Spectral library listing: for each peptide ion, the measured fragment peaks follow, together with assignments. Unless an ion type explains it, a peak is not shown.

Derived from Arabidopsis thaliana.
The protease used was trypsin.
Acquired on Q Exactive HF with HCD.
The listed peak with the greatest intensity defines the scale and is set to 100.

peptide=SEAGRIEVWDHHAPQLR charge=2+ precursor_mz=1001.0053
175.119 16 y1 / 217.082 4 b2 / 226.118 10 PQ internal / 275.126 3 HH internal / 288.203 4 y2
339.202 4 PQL internal / 496.288 11 y4-NH3 / 501.239 8 b5 / 513.315 22 y4 / 567.328 3 y5-NH3
584.351 11 y5 / 709.331 4 b12++ / 721.413 9 y6 / 743.372 8 b7 / 841.442 7 y7-NH3
858.471 100 y7 / 892.973 13 y15++ / 973.500 5 y8 / 992.008 8 precursor-H2O++ / 992.497 14 precursor-NH3++
1143.543 91 b10 / 1159.578 10 y9 / 1258.642 8 y10 / 1280.608 9 b11 / 1387.680 8 y11
1417.661 5 b12 / 1488.685 9 b13 / 1500.764 7 y12
Confidence in the match: almost certain

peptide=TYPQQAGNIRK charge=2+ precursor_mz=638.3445
101.072 18 Q immonium / 129.103 18 y1-H2O / 130.087 7 y1-NH3 / 136.076 17 Y immonium / 147.112 6 y1
198.124 17 PQ-CO internal / 226.119 56 PQ internal / 237.124 100 a2 / 265.118 8 b2 / 354.178 14 PQQ internal
425.215 4 PQQA internal / 449.249 20 y8-NH3++ / 506.289 39 y9++ / 587.360 25 y5 / 658.397 46 y6
769.425 14 y7-NH3 / 786.458 83 y7 / 897.488 13 y8-NH3 / 914.517 26 y8 / 994.552 7 y9-NH3
1011.571 73 y9
Confidence in the match: almost certain